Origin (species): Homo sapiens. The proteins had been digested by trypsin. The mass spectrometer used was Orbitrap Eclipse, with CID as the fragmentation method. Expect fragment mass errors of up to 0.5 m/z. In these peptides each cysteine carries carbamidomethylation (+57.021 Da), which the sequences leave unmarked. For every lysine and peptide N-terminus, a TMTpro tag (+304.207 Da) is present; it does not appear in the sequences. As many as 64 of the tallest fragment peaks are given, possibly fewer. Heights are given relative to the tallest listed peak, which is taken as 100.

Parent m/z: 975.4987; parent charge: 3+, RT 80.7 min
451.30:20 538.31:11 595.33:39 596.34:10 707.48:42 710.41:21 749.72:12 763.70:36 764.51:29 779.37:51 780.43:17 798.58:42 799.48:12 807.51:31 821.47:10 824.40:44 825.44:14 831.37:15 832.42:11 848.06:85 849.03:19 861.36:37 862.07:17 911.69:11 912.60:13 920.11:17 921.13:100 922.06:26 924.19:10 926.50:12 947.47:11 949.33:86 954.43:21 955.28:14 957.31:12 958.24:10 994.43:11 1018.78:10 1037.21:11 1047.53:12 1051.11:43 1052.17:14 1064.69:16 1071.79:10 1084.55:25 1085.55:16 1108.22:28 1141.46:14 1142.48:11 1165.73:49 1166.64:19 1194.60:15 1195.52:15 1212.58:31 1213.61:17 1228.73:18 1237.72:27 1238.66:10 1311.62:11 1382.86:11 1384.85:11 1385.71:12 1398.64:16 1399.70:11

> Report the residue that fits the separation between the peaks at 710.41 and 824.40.
Between the peaks lies a gap of 113.99, matching asparagine (N), for which the residue mass is 114.04.

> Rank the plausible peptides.
1) EMEHYFSQGLSVQLFNDGSK (prob. 99%)

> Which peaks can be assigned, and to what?
451.30: y1
538.31: y2
595.33: y3
710.41: y4
824.40: y5
1084.55: y7
1212.58: y8
1311.62: y9
1398.64: y10
1047.53: y16^2+
831.37: b4
994.43: b5
1141.46: b6
707.48: b9^2+
763.70: b10^2+
807.51: b11^2+
921.13: b13^2+
1051.11: b15^2+
1108.22: b16^2+
1165.73: b17^2+
1237.72: b19^2+
954.43: y6-NH3
798.58: b11-H2O^2+
848.06: b12-H2O^2+
1228.73: b19-H2O^2+
596.34: y3 isotope
825.44: y5 isotope
955.28: y6-NH3 isotope
1085.55: y7 isotope
1142.48: b6 isotope
1213.61: y8 isotope
1399.70: y10 isotope

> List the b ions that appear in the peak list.
b4, b5, b6, b9, b10, b11, b13, b15, b16, b17 and b19.

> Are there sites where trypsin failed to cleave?
There are none.

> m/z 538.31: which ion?
Ion y2 is the peak at m/z 538.31: the last 2 residues (SK), charge 1+.